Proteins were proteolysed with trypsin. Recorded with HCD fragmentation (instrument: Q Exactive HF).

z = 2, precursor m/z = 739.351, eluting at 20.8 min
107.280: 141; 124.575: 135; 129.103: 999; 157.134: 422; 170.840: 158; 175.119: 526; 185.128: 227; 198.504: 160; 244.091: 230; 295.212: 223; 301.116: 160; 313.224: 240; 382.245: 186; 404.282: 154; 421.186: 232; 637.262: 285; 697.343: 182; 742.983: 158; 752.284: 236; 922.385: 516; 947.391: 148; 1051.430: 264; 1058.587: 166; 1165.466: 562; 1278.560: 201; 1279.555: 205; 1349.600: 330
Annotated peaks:
175.119  y1
421.186  y3
637.262  y5
752.284  y6
922.385  y8
1051.430  y9
1165.466  y10
1278.560  y11
1349.600  y12
313.224  b3
295.212  b3-H2O
157.134  int AI-CO
185.128  int AI
244.091  int NE
301.116  int NEG
1279.555  y11 13C
ID: KAINEGIDTDMDR
Posterior probability: 99%
Intensity explained: 65%
Bond coverage: 9 of 12
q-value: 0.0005
Precursor neutral mass: 1476.687 Da
Residues the ladder does not order: G6-I7, T9-D10, M11-D12